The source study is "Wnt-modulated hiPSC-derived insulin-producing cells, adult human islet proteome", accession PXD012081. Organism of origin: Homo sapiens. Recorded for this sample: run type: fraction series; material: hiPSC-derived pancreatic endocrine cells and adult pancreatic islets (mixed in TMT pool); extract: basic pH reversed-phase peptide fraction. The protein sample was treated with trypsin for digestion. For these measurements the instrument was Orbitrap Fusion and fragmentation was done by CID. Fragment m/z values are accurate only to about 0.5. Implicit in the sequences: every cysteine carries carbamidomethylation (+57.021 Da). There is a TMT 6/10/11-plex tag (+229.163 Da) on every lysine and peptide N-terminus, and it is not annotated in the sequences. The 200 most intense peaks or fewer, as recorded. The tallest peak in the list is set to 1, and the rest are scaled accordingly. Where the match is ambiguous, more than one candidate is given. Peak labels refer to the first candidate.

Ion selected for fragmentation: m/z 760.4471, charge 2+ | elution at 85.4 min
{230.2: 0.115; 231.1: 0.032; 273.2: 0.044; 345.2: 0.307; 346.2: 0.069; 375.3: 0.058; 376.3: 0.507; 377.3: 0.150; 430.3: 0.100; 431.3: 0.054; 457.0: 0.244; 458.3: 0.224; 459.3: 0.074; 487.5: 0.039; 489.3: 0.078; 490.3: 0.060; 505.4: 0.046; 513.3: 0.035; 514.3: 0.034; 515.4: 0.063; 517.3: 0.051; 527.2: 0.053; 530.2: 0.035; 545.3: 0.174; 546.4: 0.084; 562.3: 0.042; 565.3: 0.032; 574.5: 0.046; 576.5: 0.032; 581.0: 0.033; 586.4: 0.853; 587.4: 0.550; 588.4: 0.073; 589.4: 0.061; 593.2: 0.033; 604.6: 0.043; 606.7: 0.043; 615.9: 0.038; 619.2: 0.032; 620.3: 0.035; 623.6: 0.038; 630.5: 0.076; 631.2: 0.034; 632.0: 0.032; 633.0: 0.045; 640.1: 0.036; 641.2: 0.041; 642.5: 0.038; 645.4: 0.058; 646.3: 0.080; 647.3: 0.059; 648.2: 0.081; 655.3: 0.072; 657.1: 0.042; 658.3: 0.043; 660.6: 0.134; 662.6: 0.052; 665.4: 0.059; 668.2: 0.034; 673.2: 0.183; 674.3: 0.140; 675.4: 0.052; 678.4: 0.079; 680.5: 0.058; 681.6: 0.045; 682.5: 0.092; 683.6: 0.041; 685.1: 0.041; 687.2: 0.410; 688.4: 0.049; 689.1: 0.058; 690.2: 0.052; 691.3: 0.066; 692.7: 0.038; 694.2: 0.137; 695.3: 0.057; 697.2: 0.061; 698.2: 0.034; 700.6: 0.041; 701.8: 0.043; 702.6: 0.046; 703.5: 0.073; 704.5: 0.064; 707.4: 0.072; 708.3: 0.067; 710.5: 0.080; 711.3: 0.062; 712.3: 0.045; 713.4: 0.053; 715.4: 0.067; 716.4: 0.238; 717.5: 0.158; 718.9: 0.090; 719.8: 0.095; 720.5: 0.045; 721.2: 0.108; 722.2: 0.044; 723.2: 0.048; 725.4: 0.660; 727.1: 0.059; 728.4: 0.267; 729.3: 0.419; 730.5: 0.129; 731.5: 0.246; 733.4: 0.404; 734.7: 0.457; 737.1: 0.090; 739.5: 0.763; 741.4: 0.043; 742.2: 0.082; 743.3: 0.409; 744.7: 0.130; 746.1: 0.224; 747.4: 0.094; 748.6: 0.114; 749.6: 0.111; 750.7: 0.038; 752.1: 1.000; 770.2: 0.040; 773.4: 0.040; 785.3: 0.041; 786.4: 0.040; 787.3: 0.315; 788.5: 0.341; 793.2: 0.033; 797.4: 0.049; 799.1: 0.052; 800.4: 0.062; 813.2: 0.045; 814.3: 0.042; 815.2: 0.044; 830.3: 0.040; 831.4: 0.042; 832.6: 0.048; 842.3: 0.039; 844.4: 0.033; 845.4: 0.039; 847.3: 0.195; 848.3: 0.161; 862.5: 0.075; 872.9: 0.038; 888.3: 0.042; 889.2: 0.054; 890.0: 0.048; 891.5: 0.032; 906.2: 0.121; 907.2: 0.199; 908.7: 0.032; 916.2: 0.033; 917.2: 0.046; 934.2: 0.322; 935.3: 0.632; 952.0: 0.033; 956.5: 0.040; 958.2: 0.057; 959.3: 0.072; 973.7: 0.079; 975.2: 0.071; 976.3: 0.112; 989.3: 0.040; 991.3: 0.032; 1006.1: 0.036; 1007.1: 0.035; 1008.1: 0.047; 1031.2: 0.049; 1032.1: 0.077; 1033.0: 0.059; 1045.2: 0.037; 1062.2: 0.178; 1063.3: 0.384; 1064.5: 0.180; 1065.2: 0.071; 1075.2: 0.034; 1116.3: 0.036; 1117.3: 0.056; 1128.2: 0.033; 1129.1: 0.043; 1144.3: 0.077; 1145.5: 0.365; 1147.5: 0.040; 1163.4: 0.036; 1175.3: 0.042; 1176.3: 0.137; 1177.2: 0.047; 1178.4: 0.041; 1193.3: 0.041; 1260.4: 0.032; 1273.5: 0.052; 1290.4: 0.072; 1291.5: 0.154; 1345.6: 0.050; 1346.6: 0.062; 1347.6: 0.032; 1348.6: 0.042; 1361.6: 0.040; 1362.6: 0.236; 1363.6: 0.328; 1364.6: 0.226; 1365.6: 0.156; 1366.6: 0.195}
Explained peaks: 376.3 y1 +K, 489.3 y2 +I, 586.4 y3 +P, 733.4 y4 +F, 345.2 b1 +D, 458.3 b2 +I, 545.3 b3 +S, 673.2 b4 +Q, 787.3 b5 +N, 716.4 y4-NH3, 655.3 b4-H2O, 430.3 a2, 517.3 a3, 377.3 y1 isotope, 459.3 b2 isotope, 546.4 b3 isotope
Peptide candidates:
1. DISQNFPIK, 99%
Precursor mass error: -1.0 ppm; Share of listed intensity explained: 17%; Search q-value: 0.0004; From protein: UDP-glucose:glycoprotein glucosyltransferase 2 (UGGT2, Q9NYU1)